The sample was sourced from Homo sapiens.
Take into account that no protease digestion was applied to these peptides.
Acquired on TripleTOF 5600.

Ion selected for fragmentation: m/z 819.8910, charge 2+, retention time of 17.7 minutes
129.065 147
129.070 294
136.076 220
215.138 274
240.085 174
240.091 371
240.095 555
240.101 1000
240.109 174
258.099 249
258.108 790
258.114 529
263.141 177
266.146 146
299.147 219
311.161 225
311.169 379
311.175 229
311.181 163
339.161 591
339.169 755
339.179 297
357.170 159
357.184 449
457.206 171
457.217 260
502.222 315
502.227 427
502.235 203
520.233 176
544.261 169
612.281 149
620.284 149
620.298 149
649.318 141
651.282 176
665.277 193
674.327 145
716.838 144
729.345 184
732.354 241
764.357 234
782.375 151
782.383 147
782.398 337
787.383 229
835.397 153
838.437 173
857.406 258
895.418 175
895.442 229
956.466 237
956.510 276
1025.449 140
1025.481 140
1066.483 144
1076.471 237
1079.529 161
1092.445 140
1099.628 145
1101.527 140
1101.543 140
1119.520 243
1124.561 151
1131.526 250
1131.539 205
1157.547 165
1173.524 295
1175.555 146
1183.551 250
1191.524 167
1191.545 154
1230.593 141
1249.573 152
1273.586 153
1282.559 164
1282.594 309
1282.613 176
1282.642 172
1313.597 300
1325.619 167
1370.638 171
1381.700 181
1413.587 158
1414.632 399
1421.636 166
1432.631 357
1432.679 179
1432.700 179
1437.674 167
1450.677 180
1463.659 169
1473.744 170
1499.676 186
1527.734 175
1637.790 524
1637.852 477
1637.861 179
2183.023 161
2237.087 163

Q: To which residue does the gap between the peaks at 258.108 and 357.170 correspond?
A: The spacing comes out at 99.062. That corresponds to valine (V), residue mass 99.068.

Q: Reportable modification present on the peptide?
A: No.

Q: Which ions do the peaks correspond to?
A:
136.076,imm Y
240.095,b2-H2O
258.108,b2
339.169,b3-H2O
357.170,b3
457.217,YVGH internal
502.227,b4-H2O
520.233,b4
716.838,b13-H2O^2+
764.357,b6-H2O
782.375,b6
782.383,y8-H2O
857.406,y9
956.466,y10
1101.527,y11-H2O
1173.524,b10-H2O
1191.545,b10
1282.613,y12
1381.700,y13
1432.631,b13-H2O
1450.677,b13

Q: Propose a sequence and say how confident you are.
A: EQVYYVGHSQGTTIG
Probability: 99%

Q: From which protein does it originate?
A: Lysosomal acid lipase/cholesteryl ester hydrolase (LIPA, P38571), residues 166 to 180.

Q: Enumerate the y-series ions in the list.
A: y9, y10, y12 and y13.

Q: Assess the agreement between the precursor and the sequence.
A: The mass error is -0.7 ppm, as the calculated m/z is 819.8916.